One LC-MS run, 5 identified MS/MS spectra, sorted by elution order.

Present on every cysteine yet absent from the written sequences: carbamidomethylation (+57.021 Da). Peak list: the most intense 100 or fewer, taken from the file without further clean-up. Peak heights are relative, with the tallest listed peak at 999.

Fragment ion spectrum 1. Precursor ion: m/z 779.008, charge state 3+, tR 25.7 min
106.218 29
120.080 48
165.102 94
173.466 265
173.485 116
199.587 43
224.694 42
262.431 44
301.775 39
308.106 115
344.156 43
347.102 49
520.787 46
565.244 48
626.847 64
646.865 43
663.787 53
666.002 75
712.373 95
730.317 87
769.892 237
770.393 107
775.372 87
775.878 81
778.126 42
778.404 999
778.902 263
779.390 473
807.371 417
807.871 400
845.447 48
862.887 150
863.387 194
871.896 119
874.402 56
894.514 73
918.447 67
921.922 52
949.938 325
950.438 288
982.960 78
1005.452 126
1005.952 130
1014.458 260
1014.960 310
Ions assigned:
845.447	y7
807.371	y14 2+
871.896	y15 2+
949.938	y17 2+
1014.458	y18 2+
308.106	b2
775.372	y14-CH4SO 2+
862.887	y15-H2O 2+
863.387	y15-NH3 2+
1005.452	y18-H2O 2+
347.102	int(CEG)
120.080	Imm-F
775.878	y14-CH4SO 2+ 13C
807.871	y14 2+ 13C
950.438	y17 2+ 13C
1005.952	y18-H2O 2+ 13C
1014.960	y18 2+ 13C
Best match: FCEGVEPGHSM(+15.99)QDTQEQIAR, 90%
Modified residues: oxidation on M11
Explained intensity: 46%

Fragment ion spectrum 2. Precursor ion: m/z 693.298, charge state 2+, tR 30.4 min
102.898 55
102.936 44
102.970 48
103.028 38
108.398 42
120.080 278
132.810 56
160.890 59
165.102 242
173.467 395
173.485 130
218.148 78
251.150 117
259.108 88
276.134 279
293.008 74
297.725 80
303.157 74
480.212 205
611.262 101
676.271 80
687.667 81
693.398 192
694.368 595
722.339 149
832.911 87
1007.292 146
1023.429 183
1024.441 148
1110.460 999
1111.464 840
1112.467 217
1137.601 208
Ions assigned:
480.212	y4
722.339	y6
1023.429	y9
1110.460	y10
276.134	b2
259.108	b2-NH3
120.080	Imm-F
1024.441	y9 13C
1111.464	y10 13C
1112.467	y10 13C2
Best match: FQSGEDLESMDK, 90%
Modified residues: none
Explained intensity: 53%

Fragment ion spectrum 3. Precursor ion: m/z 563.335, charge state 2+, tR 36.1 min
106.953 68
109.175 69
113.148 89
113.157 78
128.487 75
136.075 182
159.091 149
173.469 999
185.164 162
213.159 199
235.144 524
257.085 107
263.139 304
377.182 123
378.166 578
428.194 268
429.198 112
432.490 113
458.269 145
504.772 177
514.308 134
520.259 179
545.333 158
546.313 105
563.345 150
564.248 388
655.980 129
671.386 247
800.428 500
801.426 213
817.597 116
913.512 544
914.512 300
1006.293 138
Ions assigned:
458.269	y4
671.386	y6
800.428	y7
913.512	y8
213.159	b2
185.164	a2
801.426	y7 13C
914.512	y8 13C
Best match: VLIEVNPSVR, 90%
Modified residues: none
Explained intensity: 30%

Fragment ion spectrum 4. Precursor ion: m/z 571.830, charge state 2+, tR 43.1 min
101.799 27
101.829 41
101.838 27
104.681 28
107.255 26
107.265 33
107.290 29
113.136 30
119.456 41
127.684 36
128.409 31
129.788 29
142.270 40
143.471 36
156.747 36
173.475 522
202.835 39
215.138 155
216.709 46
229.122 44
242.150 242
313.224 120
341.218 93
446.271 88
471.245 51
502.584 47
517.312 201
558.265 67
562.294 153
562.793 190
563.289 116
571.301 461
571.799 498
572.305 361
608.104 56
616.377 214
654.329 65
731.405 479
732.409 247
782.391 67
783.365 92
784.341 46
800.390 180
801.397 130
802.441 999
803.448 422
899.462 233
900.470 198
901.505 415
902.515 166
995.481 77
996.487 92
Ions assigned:
446.271	y4
517.312	y5
616.377	y6
731.405	y7
802.441	y8
901.505	y9
242.150	b3
341.218	b4
313.224	a4
732.409	y7 13C
803.448	y8 13C
902.515	y9 13C
Best match: AGLVADVAAISR, 99%
Modified residues: none
Explained intensity: 45%

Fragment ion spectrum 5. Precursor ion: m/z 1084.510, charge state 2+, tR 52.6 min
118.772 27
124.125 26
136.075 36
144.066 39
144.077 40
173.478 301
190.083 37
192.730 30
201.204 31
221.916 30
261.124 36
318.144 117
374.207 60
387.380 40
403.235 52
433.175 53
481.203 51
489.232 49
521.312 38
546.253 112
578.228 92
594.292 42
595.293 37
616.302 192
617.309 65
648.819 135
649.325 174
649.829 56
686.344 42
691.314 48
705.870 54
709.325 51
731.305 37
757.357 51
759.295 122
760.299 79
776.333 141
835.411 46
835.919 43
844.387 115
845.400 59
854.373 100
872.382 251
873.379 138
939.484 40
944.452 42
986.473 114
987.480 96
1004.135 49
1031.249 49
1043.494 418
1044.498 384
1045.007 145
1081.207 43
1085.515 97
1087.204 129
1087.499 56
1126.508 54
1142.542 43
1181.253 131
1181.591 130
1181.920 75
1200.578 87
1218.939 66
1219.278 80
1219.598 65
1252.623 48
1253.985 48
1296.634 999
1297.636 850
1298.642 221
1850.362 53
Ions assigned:
616.302	y5
776.333	y6
986.473	y8
1043.494	y9
1142.542	y10
1296.634	y12
648.819	y12 2+
835.411	y15 2+
759.295	b6
872.382	b7
578.228	b5-H2O
854.373	b7-H2O
731.305	a6
844.387	a7
261.124	int(PY)
318.144	int(YGP)
374.207	int(PYL)
481.203	int(YYGP)
136.075	Imm-Y
617.309	y5 13C
649.325	y12 2+ 13C
649.829	y12 2+ 13C2
760.299	b6 13C
835.919	y15 2+ 13C
873.379	b7 13C
987.480	y8 13C
1044.498	y9 13C
1297.636	y12 13C
1298.642	y12 13C2
Best match: DYYGPYLPGVGPICPETNR, 90%
Modified residues: only the fixed ones
Explained intensity: 65%

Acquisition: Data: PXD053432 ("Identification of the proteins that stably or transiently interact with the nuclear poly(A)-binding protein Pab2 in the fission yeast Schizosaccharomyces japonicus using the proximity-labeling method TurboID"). Organism(s): Schizosaccharomyces japonicus. The study asks which proteins stably or transiently associate with the nuclear poly(A)-binding protein Pab2 in fission yeast Schizosaccharomyces japonicus, as part of work on Pab2's role in centromeric heterochromatin. Biotinylated proteins from a strain expressing Pab2-TurboID were compared with those from the untagged parental strain. Cells lysed in RIPA buffer; biotinylated proteins captured on streptavidin beads, trypsin-digested, desalted on SOLAµ plates; label-free nanoLC-MS/MS (Easy-nLC 1200, 60-min C18 gradient) on Orbitrap Fusion; MaxQuant search. Sample conditions: material: vegetative cells; genotype: parental strain (untagged); treatment: no bait (parental control); extract: streptavidin enrichment of biotinylated proteins. Proteins were proteolysed with trypsin. How were the spectra acquired? On Orbitrap Fusion, using HCD.